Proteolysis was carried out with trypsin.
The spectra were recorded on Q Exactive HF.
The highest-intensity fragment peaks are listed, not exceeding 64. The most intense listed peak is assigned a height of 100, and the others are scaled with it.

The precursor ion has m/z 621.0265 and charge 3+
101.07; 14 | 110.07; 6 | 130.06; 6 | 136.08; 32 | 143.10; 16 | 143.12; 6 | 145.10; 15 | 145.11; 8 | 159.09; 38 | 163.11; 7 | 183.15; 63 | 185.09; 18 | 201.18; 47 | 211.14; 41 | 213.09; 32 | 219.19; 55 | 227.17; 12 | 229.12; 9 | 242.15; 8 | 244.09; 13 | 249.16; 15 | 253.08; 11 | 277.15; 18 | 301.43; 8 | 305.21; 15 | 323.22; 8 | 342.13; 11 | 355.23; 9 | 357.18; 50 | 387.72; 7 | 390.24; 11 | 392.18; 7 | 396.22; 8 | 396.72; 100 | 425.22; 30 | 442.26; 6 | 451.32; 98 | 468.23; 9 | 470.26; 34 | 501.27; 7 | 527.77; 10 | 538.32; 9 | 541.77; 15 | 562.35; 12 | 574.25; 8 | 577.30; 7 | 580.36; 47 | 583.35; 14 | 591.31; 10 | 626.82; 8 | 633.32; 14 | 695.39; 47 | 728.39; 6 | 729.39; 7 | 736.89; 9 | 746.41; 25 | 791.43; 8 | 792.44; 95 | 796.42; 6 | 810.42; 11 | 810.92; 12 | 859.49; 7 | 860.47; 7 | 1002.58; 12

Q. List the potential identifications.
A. LDQLIYIPLPDEK(+304.21)
Probability: 99%

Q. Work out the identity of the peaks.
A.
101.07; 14 immonium Q | 110.07; 6 ? | 130.06; 6 ? | 136.08; 32 immonium Y | 143.10; 16 ? | 143.12; 6 ? | 145.10; 15 ? | 145.11; 8 ? | 159.09; 38 ? | 163.11; 7 ? | 183.15; 63 int(IP-CO) | 185.09; 18 int(PD-CO) | 201.18; 47 ? | 211.14; 41 int(IP) | 213.09; 32 int(PD) | 219.19; 55 ? | 227.17; 12 int(LI) | 229.12; 9 b2 | 242.15; 8 int(QL) | 244.09; 13 int(DQ) | 249.16; 15 int(IY-CO) | 253.08; 11 ? | 277.15; 18 int(IY) | 301.43; 8 ? | 305.21; 15 intact tag | 323.22; 8 ? | 342.13; 11 int(PDE) | 355.23; 9 int(QLI) | 357.18; 50 b3 | 387.72; 7 y4-H2O^2 | 390.24; 11 int(LIY) | 392.18; 7 ? | 396.22; 8 ? | 396.72; 100 y4^2 | 425.22; 30 ? | 442.26; 6 a4 | 451.32; 98 y1 | 468.23; 9 ? | 470.26; 34 b4 | 501.27; 7 ? | 527.77; 10 ? | 538.32; 9 ? | 541.77; 15 ? | 562.35; 12 y2-H2O | 574.25; 8 ? | 577.30; 7 ? | 580.36; 47 y2 | 583.35; 14 b5 | 591.31; 10 ? | 626.82; 8 ? | 633.32; 14 ? | 695.39; 47 y3 | 728.39; 6 b6-H2O | 729.39; 7 b6-NH3 | 736.89; 9 ? | 746.41; 25 b6 | 791.43; 8 ? | 792.44; 95 y4 | 796.42; 6 ? | 810.42; 11 ? | 810.92; 12 ? | 859.49; 7 b7 | 860.47; 7 ? | 1002.58; 12 y6

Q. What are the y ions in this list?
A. y1, y2, y3, y4 and y6.